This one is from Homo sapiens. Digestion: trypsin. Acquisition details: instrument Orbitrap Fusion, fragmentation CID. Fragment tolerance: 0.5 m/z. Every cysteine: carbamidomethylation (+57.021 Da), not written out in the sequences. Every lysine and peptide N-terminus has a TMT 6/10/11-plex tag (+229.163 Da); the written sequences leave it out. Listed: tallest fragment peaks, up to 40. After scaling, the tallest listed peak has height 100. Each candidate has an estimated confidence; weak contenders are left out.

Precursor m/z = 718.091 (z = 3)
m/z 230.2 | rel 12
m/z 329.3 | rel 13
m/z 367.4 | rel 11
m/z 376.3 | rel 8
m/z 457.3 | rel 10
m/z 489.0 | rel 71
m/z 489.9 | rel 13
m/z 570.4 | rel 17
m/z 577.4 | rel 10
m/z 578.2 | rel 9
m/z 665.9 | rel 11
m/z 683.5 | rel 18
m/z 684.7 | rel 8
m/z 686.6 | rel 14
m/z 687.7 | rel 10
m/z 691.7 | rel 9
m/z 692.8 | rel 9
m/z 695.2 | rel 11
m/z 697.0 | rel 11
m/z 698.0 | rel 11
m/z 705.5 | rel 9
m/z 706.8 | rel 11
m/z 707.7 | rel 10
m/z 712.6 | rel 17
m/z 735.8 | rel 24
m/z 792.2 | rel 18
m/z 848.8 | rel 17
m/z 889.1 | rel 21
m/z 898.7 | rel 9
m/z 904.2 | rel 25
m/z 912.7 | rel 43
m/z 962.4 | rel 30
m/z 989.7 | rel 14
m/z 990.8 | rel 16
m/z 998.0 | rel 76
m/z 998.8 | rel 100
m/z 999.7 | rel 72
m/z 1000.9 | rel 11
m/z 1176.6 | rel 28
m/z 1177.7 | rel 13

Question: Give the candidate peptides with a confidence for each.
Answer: VQLLSQYDNEKK
Posterior probability: 99%
Alternative assignments: none close

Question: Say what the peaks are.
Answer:
329.3 → b1
367.4 → y2++
376.3 → y1
457.3 → b2
489.0 → y4++
570.4 → b3
683.5 → b4
684.7 → b4 iso1
735.8 → y8++
792.2 → y9++
848.8 → y10++
889.1 → b11++
898.7 → b6
912.7 → y11++
1176.6 → b8
1177.7 → b8 iso1

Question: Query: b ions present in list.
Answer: b1, b2, b3, b4, b6, b8 and b11.

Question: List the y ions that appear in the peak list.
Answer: y1, y2, y4, y8, y9, y10 and y11.

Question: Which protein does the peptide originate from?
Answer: Formin-like protein 1 (FMNL1, O95466), residues 53 to 64.